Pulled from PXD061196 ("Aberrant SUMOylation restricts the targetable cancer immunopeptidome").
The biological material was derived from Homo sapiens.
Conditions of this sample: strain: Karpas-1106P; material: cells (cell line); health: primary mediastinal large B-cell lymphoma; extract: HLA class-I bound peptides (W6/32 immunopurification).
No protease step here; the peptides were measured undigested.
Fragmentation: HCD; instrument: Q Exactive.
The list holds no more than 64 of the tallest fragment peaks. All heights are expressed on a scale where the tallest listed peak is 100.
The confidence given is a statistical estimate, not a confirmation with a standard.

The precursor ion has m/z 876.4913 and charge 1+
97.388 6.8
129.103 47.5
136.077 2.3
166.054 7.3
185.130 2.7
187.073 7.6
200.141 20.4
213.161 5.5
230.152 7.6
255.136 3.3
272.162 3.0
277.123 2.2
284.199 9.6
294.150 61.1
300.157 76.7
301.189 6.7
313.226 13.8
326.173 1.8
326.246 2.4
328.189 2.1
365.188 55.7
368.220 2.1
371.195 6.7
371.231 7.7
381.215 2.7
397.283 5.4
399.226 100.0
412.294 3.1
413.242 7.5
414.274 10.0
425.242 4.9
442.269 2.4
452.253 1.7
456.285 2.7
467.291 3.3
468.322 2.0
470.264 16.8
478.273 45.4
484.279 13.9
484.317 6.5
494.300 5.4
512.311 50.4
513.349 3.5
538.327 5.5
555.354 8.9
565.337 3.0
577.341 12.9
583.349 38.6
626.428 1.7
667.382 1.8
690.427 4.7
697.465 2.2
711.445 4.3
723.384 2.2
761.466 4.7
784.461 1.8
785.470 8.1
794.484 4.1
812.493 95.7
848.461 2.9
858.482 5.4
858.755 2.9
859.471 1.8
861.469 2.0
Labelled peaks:
ion	m/z
y1	166.054
y2	294.150
y3	365.188
y4	478.273
y5	577.341
y6	690.427
y7	761.466
b2	187.073
b3	300.157
b4	399.226
b5	512.311
b6	583.349
b7	711.445
y2-64	230.152
y3-64	301.189
y4-64	414.274
y6-64	626.428
y7-64	697.465
b4-18	381.215
b5-18	494.300
b6-18	565.337
a3	272.162
a4	371.231
a5	484.317
a6	555.354
precursor-64	812.493
precursor-18	858.482
precursor-17	859.471
int AL	185.130
int AK	200.141
int LV	213.161
int ALV	284.199
int LAK	313.226
int LVL	326.246
int ALVL	397.283
int VLAK	412.294
Call: DALVLAKM[Oxidation]
Match confidence: 99%
Alternative assignments: none in contention
Modifications: oxidation on M8
Chemical formula: C38H69N9O12S
Calculated monoisotopic mass: 875.4786 Da
Mass error: +6.1 ppm
Backbone bonds with an ion: 7 of 7
Organism: Homo sapiens
Neutral mass: 875.484 Da